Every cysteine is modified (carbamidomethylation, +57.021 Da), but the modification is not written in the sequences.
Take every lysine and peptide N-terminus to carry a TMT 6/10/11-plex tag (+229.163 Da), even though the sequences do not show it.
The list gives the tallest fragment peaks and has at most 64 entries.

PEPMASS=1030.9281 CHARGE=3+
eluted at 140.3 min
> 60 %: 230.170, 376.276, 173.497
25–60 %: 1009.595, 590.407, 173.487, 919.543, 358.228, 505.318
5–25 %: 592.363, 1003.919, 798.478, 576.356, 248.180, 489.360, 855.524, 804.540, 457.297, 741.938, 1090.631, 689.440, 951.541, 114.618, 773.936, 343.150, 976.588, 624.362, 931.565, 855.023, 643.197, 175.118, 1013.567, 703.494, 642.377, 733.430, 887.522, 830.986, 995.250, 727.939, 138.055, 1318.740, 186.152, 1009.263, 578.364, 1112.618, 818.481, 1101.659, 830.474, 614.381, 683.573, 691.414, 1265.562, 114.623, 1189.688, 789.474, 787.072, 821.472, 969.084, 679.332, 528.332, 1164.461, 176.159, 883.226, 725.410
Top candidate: QVANM(+15.99)TKPTTIIEVNGDTITIK [99%]
Mods: oxidation on M5
Calculated monoisotopic mass: 3089.7615 Da
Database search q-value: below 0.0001
Precursor neutral mass: 3089.762 Da
Residues the ladder does not order: M5-K7, P8-T10, G16-D17
Ions assigned:
376.276  y1
489.360  y2
590.407  y3
703.494  y4
804.540  y5
976.588  y7
1090.631  y8
1189.688  y9
1318.740  y10
358.228  b1
457.297  b2
528.332  b3
642.377  b4
624.362  b7 2+
773.936  b10 2+
830.474  b11 2+
951.541  b13 2+
725.410  b5-CH4SO
821.472  b11-H2O 2+
614.381  a4
1009.595  parent-CH4SO 3+
230.170  cleaved tag

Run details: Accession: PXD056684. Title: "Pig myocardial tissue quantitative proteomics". The sample is from Sus scrofa domesticus. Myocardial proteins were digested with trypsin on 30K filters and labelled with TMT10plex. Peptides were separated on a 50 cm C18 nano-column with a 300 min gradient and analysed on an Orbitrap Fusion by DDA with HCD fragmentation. Sample conditions: strain: Large White; material: myocardial tissue. The digest was prepared with trypsin. Instrument and fragmentation method: Orbitrap Fusion, HCD.